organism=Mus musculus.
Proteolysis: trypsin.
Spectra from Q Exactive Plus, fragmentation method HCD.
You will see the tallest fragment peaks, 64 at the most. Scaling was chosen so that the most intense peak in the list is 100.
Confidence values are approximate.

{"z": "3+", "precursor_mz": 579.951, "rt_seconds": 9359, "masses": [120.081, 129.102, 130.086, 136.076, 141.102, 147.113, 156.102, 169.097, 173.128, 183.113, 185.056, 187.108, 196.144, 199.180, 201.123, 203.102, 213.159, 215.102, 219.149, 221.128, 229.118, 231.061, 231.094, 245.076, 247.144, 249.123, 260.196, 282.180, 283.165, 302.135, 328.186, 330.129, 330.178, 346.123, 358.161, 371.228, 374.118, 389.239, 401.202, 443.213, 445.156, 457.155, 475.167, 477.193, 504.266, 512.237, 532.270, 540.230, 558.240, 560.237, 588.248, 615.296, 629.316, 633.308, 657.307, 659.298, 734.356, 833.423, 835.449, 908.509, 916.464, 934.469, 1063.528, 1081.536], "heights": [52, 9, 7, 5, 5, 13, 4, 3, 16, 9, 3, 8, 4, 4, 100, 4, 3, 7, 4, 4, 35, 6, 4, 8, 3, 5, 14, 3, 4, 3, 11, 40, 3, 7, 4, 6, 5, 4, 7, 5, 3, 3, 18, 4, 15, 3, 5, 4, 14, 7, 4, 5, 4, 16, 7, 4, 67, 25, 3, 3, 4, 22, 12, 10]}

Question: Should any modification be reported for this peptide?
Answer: None to report.

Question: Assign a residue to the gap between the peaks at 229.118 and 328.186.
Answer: It works out to 99.068, which fits valine (V) (residue mass 99.068).

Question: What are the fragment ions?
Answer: 147.113 -> y1+, 260.196 -> y2+, 389.239 -> y3+, 504.266 -> y4+, 633.308 -> y5+, 734.356 -> y6+, 833.423 -> y7+, 934.469 -> y8+, 1081.536 -> y9+, 229.118 -> b2+, 328.186 -> b3+, 443.213 -> b4+, 558.240 -> b5+, 657.307 -> b6+, 129.102 -> y1-H2O+, 130.086 -> y1-NH3+, 371.228 -> y3-H2O+, 615.296 -> y5-H2O+, 916.464 -> y8-H2O+, 1063.528 -> y9-H2O+, 532.270 -> y9-H2O++, 540.230 -> b5-H2O+, 201.123 -> a2+, 629.316 -> a6+, 187.108 -> int VD-CO, 213.159 -> int LV, 215.102 -> int VD, 219.149 -> int VF-CO, 221.128 -> int FT-CO, 231.061 -> int DD, 245.076 -> int ED, 247.144 -> int VF, 249.123 -> int FT, 330.129 -> int VDD, 346.123 -> int TED, 358.161 -> int DEI, 374.118 -> int EDE, 475.167 -> int TEDE, 477.193 -> int DDVF, 120.081 -> Imm-F

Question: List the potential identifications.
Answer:
1) DLVDDVFTVTEDEIK, confident

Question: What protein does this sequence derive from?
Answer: Serine racemase (Srr, Q9QZX7), residues 254 to 268.